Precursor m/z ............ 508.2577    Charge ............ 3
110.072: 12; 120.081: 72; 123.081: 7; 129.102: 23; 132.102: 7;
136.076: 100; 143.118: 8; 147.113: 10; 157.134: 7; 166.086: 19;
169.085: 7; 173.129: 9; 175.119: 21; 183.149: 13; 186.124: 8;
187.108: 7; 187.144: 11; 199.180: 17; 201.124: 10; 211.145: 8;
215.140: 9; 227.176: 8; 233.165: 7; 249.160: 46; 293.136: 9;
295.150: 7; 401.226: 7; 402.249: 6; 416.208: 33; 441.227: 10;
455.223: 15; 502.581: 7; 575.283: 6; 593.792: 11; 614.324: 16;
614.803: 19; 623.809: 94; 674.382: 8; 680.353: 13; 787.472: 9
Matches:
* YLPIALAEPDNLR plus a calcium ion in place of two protons (+37.947 Da), site not determined: strong
Protein match: Alcohol dehydrogenase 3 (GL50803_003861, E2RU89) | Position in protein: 245-257
Peaks accounted for:
110.072: 12 "n/a"; 120.081: 72 "n/a"; 123.081: 7 "n/a"; 129.102: 23 "n/a"; 132.102: 7 "n/a";
136.076: 100 "imm(Y)"; 143.118: 8 "n/a"; 147.113: 10 "n/a"; 157.134: 7 "n/a"; 166.086: 19 "n/a";
169.085: 7 "n/a"; 173.129: 9 "n/a"; 175.119: 21 "y1"; 183.149: 13 "int(LP-28)"; 186.124: 8 "n/a";
187.108: 7 "n/a"; 187.144: 11 "n/a"; 199.180: 17 "n/a"; 201.124: 10 "n/a"; 211.145: 8 "int(LP)";
215.140: 9 "n/a"; 227.176: 8 "n/a"; 233.165: 7 "n/a"; 249.160: 46 "a2"; 293.136: 9 "n/a";
295.150: 7 "n/a"; 401.226: 7 "n/a"; 402.249: 6 "y3"; 416.208: 33 "y11^3+"; 441.227: 10 "n/a";
455.223: 15 "n/a"; 502.581: 7 "precursor-17^3+"; 575.283: 6 "y10^2+"; 593.792: 11 "n/a"; 614.324: 16 "y5";
614.803: 19 "y11-18^2+"; 623.809: 94 "y11^2+"; 674.382: 8 "n/a"; 680.353: 13 "y12^2+"; 787.472: 9 "n/a"

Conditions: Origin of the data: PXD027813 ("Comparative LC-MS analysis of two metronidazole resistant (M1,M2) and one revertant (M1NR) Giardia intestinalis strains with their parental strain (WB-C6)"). The origin of the sample is Giardia lamblia ATCC 50803. The sample: material: trophozoite cells; medium: TYI-S-33; strain: WB-C6; genotype: parental, metronidazole sensitive. The proteins were cleaved with trypsin. Instrument: Q Exactive Plus; fragmentation: HCD.